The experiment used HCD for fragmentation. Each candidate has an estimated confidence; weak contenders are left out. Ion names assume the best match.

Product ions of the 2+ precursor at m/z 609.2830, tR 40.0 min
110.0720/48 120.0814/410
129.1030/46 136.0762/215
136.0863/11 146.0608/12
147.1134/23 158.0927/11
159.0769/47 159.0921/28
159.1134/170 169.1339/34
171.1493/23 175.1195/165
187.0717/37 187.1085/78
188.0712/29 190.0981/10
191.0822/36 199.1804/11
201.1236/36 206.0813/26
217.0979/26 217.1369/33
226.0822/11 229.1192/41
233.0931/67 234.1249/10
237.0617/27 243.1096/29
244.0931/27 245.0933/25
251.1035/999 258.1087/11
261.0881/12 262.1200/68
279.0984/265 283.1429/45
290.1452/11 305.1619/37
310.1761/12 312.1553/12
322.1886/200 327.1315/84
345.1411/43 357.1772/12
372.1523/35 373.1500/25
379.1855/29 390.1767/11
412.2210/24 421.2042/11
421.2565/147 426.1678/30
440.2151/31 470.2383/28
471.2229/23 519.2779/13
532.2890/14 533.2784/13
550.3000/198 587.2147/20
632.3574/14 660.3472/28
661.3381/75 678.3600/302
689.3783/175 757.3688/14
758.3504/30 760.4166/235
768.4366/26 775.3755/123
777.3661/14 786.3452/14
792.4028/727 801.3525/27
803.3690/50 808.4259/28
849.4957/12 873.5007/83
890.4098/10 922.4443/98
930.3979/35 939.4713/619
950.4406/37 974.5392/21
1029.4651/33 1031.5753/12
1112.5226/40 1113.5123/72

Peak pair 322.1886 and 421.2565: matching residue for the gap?
The gap comes to 99.0679. The residue that fits is valine (V), residue mass 99.0684.

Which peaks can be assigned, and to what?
[(175.1195, "y1 +R"), (322.1886, "y2 +F"), (421.2565, "y3 +V"), (550.3000, "y4 +E"), (678.3600, "y5 +Q"), (792.4028, "y6 +N"), (939.4713, "y7 +F"), (470.2383, "y7 2+"), (279.0984, "b2 +DY"), (426.1678, "b3 +F"), (158.0927, "y1-NH3"), (305.1619, "y2-NH3"), (532.2890, "y4-H2O"), (533.2784, "y4-NH3"), (660.3472, "y5-H2O"), (661.3381, "y5-NH3"), (775.3755, "y6-NH3"), (922.4443, "y7-NH3"), (261.0881, "b2-H2O"), (251.1035, "a2"), (201.1236, "int(EV-CO)"), (229.1192, "int(EV)"), (234.1249, "int(FN-CO)"), (243.1096, "int(NQ)"), (258.1087, "int(QE)"), (262.1200, "int(FN)"), (357.1772, "int(QEV)"), (372.1523, "int(NQE)"), (390.1767, "int(FNQ)"), (471.2229, "int(NQEV)"), (120.0814, "immonium F"), (136.0762, "immonium Y")]

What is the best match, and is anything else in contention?
1. DYFNQEVFR (0.99)